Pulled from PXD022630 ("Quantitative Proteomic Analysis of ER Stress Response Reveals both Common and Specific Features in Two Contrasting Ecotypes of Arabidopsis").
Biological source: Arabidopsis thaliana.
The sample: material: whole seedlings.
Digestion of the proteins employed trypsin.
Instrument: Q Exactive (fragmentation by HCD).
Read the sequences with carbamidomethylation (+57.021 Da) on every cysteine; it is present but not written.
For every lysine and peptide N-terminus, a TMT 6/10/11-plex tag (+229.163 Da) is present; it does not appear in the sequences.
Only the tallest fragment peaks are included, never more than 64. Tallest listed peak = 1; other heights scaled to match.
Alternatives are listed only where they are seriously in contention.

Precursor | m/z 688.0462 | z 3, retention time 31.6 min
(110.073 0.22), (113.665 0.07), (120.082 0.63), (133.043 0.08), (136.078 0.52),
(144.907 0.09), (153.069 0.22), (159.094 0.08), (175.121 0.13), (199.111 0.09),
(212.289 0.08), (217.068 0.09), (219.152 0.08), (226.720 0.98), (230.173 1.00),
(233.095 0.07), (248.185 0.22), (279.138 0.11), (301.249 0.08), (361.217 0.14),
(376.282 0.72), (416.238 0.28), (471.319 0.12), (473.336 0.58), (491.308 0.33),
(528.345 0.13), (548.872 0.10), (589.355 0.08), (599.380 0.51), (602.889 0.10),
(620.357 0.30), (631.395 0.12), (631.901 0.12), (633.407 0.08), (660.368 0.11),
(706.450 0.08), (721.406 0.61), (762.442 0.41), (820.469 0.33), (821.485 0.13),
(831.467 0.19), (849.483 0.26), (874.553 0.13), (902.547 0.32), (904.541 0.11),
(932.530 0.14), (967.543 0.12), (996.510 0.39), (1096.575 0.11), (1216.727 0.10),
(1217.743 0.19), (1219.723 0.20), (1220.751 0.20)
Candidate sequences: {"LQGAYSM(ox)VFVTEDK": "99%"}
Modified residues: oxidation on M7
Chemical formula: C87[13C]8H150N18[15N]2O28S
Calculated mass: 2061.0858 Da
Intensity explained: 54%
Cleavages seen: 12 of 13
Peak labels:
* 376.28 = y1
* 491.31 = y2
* 620.36 = y3
* 721.41 = y4
* 820.47 = y5
* 967.54 = y6
* 471.32 = b2
* 528.35 = b3
* 599.38 = b4
* 762.44 = b5
* 849.48 = b6
* 996.51 = b7
* 831.47 = b6-H2O
* 932.53 = b7-CH4SO
* 821.49 = a6
* 120.08 = imm(F)
* 136.08 = imm(Y)
* 230.17 = whole tag